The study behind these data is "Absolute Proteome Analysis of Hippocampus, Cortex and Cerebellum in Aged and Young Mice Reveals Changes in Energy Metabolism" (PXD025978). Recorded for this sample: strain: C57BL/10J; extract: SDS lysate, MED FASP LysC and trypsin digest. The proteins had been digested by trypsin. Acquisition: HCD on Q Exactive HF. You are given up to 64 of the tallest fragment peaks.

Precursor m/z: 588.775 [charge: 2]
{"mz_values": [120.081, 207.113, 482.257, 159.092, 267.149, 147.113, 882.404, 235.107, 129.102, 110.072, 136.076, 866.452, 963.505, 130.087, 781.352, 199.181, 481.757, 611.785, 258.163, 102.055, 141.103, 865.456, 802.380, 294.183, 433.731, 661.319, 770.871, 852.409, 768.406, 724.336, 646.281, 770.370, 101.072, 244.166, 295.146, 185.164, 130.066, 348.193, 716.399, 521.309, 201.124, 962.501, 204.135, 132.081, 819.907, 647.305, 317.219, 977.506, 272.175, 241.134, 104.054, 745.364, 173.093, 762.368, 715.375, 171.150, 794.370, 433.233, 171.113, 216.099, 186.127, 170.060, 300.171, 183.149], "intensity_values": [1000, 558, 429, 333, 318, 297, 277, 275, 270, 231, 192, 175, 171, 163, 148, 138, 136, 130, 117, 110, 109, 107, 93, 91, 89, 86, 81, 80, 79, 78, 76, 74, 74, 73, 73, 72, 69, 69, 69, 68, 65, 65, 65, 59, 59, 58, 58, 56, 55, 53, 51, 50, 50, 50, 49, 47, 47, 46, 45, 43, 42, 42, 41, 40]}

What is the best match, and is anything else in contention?
FFTGPMSDFK
Probability correct: 99%

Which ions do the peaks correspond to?
147.113 → y1
294.183 → y2
724.336 → y6
781.352 → y7
882.404 → y8
295.146 → b2
129.102 → y1-H2O
130.087 → y1-NH3
267.149 → a2
104.054 → immonium M
120.081 → immonium F

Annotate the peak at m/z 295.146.
m/z 295.146 represents b2, namely the first 2 residues (FF), charge 1+.

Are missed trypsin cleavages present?
None present.

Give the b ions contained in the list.
b2.

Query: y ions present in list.
y1, y2, y6, y7 and y8.